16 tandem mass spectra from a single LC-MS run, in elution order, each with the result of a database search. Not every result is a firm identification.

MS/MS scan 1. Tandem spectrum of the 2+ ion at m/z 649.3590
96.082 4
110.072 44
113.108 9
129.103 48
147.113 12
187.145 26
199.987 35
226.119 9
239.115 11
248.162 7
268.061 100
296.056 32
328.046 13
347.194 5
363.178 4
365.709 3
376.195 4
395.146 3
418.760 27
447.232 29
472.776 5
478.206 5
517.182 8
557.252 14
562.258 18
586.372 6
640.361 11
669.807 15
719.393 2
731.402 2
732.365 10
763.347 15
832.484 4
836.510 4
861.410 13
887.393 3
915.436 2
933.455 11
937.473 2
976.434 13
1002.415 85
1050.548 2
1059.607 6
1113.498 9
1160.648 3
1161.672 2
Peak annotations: y(1)-H2O (129.103) | immonium H (110.072) | y(1) (147.113) | parent-H2O^2+ (640.361) | b(2) (239.115) | y(2) (248.162) | y(9) (1059.607) | y(7) (832.484) | y(10) (1160.648) | b(8) (937.473) | b(9) (1050.548) | y(6) (719.393)
Top candidate: HTNILKDDITK
ID confidence: fairly high, 90%
Competing matches: none in contention
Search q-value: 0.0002; Taxon: Plasmodium falciparum

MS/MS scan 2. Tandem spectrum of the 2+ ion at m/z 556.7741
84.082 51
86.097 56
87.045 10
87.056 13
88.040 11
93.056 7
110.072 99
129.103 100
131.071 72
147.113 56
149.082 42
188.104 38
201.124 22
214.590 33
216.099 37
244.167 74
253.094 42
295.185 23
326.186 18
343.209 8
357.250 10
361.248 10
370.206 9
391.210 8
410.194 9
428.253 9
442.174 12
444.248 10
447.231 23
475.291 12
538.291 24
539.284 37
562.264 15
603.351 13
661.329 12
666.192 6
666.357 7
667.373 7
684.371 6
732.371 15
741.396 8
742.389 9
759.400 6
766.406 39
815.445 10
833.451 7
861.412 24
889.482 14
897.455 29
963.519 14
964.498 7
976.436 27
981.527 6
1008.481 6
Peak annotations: y(1)-H2O (129.103) | immonium L/I (86.097) | y(1) (147.113) | immonium K-NH3 (84.082) | y(6) (766.406) | a(2) (188.104) | b(2) (216.099) | y(7) (897.455) | y(5) (603.351) | a(1) (87.056) | y(4) (475.291) | y(3) (361.248)
Top candidate: NTMYQNTIK
ID confidence: high, 99%
Competing matches: none in contention
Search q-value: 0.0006; Taxon: Plasmodium falciparum

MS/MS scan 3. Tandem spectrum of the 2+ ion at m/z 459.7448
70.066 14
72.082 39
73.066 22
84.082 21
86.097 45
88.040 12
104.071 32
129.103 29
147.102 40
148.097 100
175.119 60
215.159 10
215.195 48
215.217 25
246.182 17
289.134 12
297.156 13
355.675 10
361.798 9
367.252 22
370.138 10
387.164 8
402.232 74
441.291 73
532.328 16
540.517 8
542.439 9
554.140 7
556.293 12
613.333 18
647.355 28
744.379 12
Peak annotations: y(6)^2+ (402.232) | y(1) (175.119) | immonium L/I (86.097) | y(5) (647.355) | b(5) (613.333) | y(4) (532.328) | y(2)-NH3 (289.134) | b(6) (744.379) | a(1) (88.040) | b(3)-NH3 (370.138) | b(3) (387.164)
Top candidate: DRDLIMR
ID confidence: high, 99%
Competing matches: none in contention
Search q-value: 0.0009; Taxon: Plasmodium falciparum

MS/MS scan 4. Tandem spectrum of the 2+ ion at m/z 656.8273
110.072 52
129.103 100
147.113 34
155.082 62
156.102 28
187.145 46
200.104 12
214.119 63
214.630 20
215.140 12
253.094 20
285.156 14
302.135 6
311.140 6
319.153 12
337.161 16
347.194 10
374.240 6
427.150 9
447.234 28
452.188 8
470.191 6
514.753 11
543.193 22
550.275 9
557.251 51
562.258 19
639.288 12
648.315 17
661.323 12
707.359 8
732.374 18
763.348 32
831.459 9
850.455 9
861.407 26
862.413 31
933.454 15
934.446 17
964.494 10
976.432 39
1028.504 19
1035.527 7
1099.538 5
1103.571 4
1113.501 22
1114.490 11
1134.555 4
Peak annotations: y(1)-H2O (129.103) | b(2) (214.119) | immonium H (110.072) | y(1) (147.113) | y(8) (1028.504) | parent-NH3^2+ (648.315) | b(3) (285.156) | y(8)^2+ (514.753) | y(9)^2+ (550.275) | y(5) (707.359) | y(3) (374.240) | y(9) (1099.538)
Top candidate: VNAPSHWM[Oxidation]LNK
ID confidence: high, 98%
Competing matches: none in contention
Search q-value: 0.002; Taxon: Plasmodium falciparum

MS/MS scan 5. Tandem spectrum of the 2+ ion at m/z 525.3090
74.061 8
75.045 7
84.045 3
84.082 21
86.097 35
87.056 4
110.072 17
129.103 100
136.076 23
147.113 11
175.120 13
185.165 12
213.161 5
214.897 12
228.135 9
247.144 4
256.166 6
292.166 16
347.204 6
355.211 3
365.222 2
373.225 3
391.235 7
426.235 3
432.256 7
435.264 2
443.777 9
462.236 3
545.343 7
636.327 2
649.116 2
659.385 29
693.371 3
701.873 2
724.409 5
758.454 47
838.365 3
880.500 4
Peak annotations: y(7) (758.454) | immonium L/I (86.097) | y(6) (659.385) | immonium Y (136.076) | immonium K-NH3 (84.082) | b(2) (292.166) | y(1) (175.120) | NL internal (228.135) | y(8)^2+ (443.777) | y(5) (545.343) | b(3) (391.235) | y(4) (432.256) | immonium N (87.056) | b(3)-H2O (373.225) | y(8)-NH3^2+ (435.264)
Top candidate: YKVNLSVAR
ID confidence: high, 99%
Competing matches: none in contention
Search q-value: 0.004; Taxon: Plasmodium falciparum

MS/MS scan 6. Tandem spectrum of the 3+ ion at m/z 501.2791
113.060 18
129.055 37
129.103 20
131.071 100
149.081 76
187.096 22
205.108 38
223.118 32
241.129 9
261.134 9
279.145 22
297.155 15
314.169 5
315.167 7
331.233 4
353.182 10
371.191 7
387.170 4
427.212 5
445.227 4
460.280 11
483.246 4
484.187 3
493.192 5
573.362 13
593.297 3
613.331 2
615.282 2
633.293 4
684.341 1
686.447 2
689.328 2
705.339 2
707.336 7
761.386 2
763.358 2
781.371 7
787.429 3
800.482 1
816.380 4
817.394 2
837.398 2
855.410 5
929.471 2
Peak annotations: y(1)-H2O (129.103) | y(5) (573.362) | y(4) (460.280) | b(9) (816.380) | y(3) (331.233) | y(6) (686.447) | b(10) (929.471) | b(8)-H2O (684.341) | y(7) (800.482)
Top candidate: TKGEAGTGNIIEAIK
ID confidence: fairly high, 90%
Competing matches: none in contention
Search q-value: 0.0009; Taxon: Plasmodium falciparum

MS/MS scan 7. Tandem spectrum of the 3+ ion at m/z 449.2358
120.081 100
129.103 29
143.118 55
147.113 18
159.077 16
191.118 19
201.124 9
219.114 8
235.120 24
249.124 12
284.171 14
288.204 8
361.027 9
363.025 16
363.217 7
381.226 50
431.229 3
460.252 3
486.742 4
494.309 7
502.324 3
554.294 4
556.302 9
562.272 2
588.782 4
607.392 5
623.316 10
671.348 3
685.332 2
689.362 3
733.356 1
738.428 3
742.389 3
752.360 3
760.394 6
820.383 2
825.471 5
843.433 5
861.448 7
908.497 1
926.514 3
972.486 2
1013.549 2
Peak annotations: immonium F (120.081) | y(3) (381.226) | y(1)-H2O (129.103) | PH internal (235.120) | y(3)^2+ (191.118) | y(1) (147.113) | y(2) (284.171) | b(2) (219.114) | y(3)-H2O (363.217) | y(4) (494.309) | y(5) (607.392) | y(7) (825.471) | y(8) (926.514) | y(6) (738.428) | y(9) (1013.549) | y(8)-H2O (908.497)
Top candidate: FANSTSMLIPHK
ID confidence: high, 99%
Competing matches: none in contention
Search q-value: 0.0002; Taxon: Plasmodium falciparum

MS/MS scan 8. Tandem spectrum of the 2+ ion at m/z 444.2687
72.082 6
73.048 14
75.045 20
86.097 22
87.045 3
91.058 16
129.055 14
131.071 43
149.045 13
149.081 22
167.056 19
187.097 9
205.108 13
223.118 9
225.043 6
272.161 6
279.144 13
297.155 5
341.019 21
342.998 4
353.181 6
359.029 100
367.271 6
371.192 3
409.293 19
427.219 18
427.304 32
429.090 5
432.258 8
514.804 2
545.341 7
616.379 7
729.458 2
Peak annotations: immonium L/I (86.097) | y(4) (432.258) | y(5) (545.341) | y(6) (616.379) | b(3) (272.161) | y(7) (729.458)
Top candidate: SALAIGISR
ID confidence: fairly high, 90%
Competing matches: none in contention
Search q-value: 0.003; Taxon: Plasmodium falciparum

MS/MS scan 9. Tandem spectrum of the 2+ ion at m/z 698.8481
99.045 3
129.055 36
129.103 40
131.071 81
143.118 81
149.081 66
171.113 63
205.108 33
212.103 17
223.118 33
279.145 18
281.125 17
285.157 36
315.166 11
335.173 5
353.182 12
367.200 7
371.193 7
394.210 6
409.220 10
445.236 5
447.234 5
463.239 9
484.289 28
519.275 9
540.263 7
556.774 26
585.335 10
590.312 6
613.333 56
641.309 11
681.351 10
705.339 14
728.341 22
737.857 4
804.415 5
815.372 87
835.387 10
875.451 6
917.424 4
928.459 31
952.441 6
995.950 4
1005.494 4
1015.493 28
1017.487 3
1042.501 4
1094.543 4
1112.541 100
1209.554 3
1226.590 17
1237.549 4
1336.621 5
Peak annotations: y(10) (1112.541) | y(7) (815.372) | a(2) (143.118) | b(2) (171.113) | b(3) (285.157) | y(8) (928.459) | y(9) (1015.493) | y(10)^2+ (556.774) | y(6) (728.341) | y(11) (1226.590) | NP internal (212.103) | y(5) (641.309) | y(3) (409.220) | y(4) (540.263) | y(10)-H2O (1094.543) | y(11)-NH3 (1209.554)
Top candidate: AVNPSISSTMYRA
ID confidence: high, 99%
Competing matches: none in contention
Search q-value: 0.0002; Taxon: Plasmodium falciparum

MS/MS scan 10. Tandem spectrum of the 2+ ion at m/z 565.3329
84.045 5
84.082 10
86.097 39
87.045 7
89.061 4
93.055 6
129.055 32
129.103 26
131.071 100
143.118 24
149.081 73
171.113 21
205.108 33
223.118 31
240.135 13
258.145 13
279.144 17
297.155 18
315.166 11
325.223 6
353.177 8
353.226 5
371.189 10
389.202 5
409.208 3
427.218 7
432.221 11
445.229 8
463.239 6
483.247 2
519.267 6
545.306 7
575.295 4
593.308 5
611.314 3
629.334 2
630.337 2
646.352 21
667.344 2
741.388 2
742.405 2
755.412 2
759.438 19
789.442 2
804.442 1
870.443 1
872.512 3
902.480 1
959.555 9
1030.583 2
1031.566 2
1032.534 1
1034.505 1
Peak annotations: immonium L/I (86.097) | y(1)-H2O (129.103) | a(2) (143.118) | b(2) (171.113) | y(6) (646.352) | y(7) (759.438) | b(3)-H2O (240.135) | b(3) (258.145) | y(4) (432.221) | y(6)-NH3^2+ (315.166) | immonium K-NH3 (84.082) | y(9) (959.555) | y(5) (545.306) | y(7)-NH3 (742.405) | y(10) (1030.583)
Top candidate: VASIITLGNNK
ID confidence: high, 99%
Competing matches: none in contention
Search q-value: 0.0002; Taxon: Plasmodium falciparum

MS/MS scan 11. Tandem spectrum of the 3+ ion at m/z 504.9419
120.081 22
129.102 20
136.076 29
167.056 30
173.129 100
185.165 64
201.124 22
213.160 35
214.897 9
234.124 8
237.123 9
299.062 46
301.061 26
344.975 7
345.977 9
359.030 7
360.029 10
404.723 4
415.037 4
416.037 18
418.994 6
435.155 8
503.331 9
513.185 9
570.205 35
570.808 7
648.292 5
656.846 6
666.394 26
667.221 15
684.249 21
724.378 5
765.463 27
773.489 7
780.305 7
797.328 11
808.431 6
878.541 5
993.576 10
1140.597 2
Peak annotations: a(2) (173.129) | immonium Y (136.076) | y(6) (765.463) | y(5) (666.394) | b(2) (201.124) | y(8) (993.576) | y(4) (503.331) | TAM[Oxidation]D internal (435.155) | y(9)^2+ (570.808) | y(11)^2+ (656.846) | y(7) (878.541)
Top candidate: TVTAM[Oxidation]DIVYSLKR
ID confidence: high, 99%
Competing matches: none in contention
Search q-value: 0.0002; Taxon: Plasmodium falciparum

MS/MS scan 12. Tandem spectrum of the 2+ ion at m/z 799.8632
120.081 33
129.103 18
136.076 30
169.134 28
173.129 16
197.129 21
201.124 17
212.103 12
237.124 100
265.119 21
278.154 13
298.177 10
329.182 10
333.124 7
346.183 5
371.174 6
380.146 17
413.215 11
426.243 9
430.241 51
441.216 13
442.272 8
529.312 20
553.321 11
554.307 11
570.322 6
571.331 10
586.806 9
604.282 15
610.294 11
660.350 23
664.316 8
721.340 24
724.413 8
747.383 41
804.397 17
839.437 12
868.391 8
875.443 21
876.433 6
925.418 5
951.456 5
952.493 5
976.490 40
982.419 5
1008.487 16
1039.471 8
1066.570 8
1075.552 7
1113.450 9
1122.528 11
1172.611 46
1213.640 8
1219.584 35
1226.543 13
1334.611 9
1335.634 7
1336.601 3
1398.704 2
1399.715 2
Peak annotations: a(2) (237.124) | y(10) (1219.584) | immonium F (120.081) | immonium Y (136.076) | b(2) (265.119) | y(1)-H2O (129.103) | b(3) (380.146) | y(6) (804.397) | y(8) (1008.487) | y(4) (604.282) | y(2) (278.154) | y(3) (441.216) | y(9) (1122.528) | y(10)^2+ (610.294) | y(11) (1334.611) | y(7) (951.456)
Top candidate: TYDPNGFSLYYMK
ID confidence: high, 99%
Competing matches: none in contention
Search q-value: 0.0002; Taxon: Plasmodium falciparum

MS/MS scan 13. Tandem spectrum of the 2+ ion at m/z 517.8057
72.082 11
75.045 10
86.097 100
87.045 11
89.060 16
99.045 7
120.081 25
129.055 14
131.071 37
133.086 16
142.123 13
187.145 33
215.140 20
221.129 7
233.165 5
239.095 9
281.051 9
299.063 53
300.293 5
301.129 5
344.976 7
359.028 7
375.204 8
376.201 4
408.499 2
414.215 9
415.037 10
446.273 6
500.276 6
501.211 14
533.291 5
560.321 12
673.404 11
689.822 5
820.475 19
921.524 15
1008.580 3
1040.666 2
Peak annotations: immonium L/I (86.097) | a(2) (187.145) | immonium F (120.081) | b(2) (215.140) | y(6) (820.475) | y(7) (921.524) | y(4) (560.321) | y(5) (673.404) | INW internal (414.215) | FIN internal (375.204) | y(3) (446.273) | NW internal (301.129)
Top candidate: ITFINWLK
ID confidence: high, 99%
Competing matches: none in contention
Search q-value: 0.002; Taxon: Plasmodium falciparum

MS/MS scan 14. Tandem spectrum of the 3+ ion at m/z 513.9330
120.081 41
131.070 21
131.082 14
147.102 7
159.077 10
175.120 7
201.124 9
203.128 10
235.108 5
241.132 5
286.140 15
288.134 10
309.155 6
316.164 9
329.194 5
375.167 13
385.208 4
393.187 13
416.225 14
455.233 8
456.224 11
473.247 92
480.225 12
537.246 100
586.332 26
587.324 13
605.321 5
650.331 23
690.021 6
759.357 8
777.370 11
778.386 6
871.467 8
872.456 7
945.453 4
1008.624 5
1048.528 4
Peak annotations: y(5) (537.246) | y(5)-CH4SO (473.247) | immonium F (120.081) | y(6)-CH4SO (586.332) | y(6) (650.331) | LGD internal (286.140) | y(4)-CH4SO (416.225) | a(2) (131.082) | b(6)-H2O (587.324) | b(4)-H2O (375.167) | y(3) (393.187) | y(4) (480.225) | b(8) (777.370) | b(3)-H2O (288.134) | b(2) (159.077) | b(8)-H2O (759.357) | y(9)-CH4SO (871.467) | b(9)-H2O (872.456) | y(1) (175.120) | y(3)-CH4SO (329.194) | b(6) (605.321) | SF internal (235.108) | y(10) (1048.528) | VLGD internal (385.208)
Top candidate: ASFSVLGDILGSAM[Oxidation]R
ID confidence: high, 99%
Competing matches: none in contention
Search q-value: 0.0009; Taxon: Bos taurus

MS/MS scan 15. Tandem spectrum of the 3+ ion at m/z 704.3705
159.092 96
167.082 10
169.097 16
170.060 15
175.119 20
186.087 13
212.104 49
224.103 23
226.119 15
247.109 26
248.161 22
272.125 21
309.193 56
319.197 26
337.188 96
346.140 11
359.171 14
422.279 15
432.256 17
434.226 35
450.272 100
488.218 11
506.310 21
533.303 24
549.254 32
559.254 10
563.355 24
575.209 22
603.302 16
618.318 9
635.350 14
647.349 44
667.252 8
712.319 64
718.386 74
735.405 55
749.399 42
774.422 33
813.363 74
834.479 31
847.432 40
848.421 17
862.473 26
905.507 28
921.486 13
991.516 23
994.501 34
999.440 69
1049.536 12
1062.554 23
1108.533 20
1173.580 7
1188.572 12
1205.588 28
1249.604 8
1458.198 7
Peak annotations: y(6) (749.399) | b(7) (774.422) | y(7) (862.473) | y(9) (1062.554) | y(8) (991.516) | y(4) (506.310) | y(1) (175.119) | y(5) (635.350) | b(8) (921.486) | b(9) (1049.536) | b(5) (618.318) | b(11) (1249.604) | y(10)-NH3 (1173.580)
Top candidate: KFINDGVFQAELNEFLAR
ID confidence: high, 99%
Competing matches: none in contention
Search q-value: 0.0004; Taxon: Plasmodium falciparum

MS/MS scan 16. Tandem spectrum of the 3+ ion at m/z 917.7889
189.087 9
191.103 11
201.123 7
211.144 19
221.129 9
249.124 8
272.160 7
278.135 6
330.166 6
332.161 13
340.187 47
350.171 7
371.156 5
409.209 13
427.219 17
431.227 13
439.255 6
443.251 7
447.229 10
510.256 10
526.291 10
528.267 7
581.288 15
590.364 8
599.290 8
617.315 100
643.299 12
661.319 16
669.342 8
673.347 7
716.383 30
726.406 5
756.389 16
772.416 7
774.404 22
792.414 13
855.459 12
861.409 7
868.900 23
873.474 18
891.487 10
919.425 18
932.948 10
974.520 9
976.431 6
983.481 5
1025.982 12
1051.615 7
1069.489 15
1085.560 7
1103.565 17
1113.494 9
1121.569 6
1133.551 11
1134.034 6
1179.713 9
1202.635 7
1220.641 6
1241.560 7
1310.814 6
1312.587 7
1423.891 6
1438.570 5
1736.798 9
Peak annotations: b(3) (272.160) | y(12) (1438.570)
Top candidate: TAVFVLSILQQLDTNENQDMQDTK
ID confidence: low, 60%
Competing matches: none in contention

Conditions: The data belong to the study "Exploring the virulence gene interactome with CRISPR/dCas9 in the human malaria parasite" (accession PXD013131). The sample comes from Plasmodium falciparum 3D7. Conditions of this sample: strain: 3D7. The proteins underwent trypsin digestion. Run on Q Exactive HF-X, fragmented with HCD.